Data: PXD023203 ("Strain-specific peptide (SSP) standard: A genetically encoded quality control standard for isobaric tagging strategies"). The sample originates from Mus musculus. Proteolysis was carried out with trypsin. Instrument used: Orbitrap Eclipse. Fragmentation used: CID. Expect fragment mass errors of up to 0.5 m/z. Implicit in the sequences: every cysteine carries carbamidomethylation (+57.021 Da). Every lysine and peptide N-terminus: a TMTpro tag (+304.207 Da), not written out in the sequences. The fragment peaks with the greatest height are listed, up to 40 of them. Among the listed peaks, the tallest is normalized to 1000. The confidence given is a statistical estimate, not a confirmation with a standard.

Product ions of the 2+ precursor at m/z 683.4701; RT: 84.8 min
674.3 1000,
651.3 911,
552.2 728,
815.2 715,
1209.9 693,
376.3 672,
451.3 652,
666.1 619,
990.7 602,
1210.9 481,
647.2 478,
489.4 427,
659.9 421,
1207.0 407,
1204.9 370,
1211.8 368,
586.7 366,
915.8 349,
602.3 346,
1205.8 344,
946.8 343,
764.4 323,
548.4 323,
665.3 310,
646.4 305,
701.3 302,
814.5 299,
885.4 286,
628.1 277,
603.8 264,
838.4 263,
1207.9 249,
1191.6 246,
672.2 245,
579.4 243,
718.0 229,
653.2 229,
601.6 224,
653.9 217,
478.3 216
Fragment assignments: 376.3 (b(1)+), 451.3 (y(1)+), 489.4 (b(2)+), 552.2 (y(2)+), 602.3 (b(3)+), 665.3 (y(3)+), 674.3 (parent-H2O++), 701.3 (b(4)+), 764.4 (y(4)+), 814.5 (b(5)+), 915.8 (b(6)+), 990.7 (y(6)+)
Sequence: AIIVLTK, 99%
Modified residues: only the fixed ones | Formula: C52[13C]14H118N10[15N]4O15 | Matched intensity: 37% | Measured neutral mass: 1364.926 Da | Specificity: one end was not made by the enzyme | Stretches of unproven order: none